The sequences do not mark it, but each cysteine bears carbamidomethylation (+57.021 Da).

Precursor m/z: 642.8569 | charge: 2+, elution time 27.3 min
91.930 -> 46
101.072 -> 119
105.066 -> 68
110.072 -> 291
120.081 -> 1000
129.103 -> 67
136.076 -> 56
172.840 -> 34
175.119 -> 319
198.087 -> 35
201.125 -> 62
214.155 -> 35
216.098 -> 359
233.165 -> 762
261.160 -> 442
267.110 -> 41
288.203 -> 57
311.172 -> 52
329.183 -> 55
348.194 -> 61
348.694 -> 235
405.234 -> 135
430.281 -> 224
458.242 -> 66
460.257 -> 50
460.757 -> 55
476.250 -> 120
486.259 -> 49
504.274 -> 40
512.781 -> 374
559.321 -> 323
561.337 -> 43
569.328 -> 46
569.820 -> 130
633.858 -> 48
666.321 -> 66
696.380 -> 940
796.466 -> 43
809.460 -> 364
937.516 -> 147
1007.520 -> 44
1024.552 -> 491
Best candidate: FLSQIHEAALR [confident, 99%]
Elemental formula: C58H93N17O16
Mass error: +0.5 ppm
Matched intensity: 92%
Cleavages seen: 9 of 10
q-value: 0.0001
Order not fixed by the main ion series: none
Fragment assignments: y1 175.119, y2 288.203, y4 430.281, y5 559.321, y6 696.380, y6²⁺ 348.694, y7 809.460, y7²⁺ 405.234, y8 937.516, y9 1024.552, y9²⁺ 512.781, y10²⁺ 569.328, b2 261.160, b3 348.194, b4 476.250, y8-H2O²⁺ 460.257, y8-NH3²⁺ 460.757, y9-NH3 1007.520, y9-NH3²⁺ 504.274, b4-H2O 458.242, a2 233.165, precursor-H2O²⁺ 633.858, internal-SQ-H2O 198.087, internal-LS 201.125, internal-SQ 216.098, internal-HE 267.110, internal-LSQ-H2O 311.172, internal-LSQ 329.183, imm(Q) 101.072, imm(H) 110.072, imm(F) 120.081

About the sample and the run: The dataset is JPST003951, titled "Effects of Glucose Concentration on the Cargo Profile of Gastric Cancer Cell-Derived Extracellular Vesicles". In terms of species, the sample is from Mus musculus. The study asks how glucose availability shapes the cargo of extracellular vesicles released by gastric cancer cells. GAN-KP mouse gastric cancer cells were cultured in normal glucose, high glucose or long-term high glucose (a model of chronic diabetes), and EVs from the conditioned media were profiled by proteomics and transcriptomics. Sample conditions: strain: GAN-KP gastric cancer cells; material: extracellular vesicles from conditioned medium. Protein cleavage by trypsin. The experiment used Q Exactive as its mass spectrometer.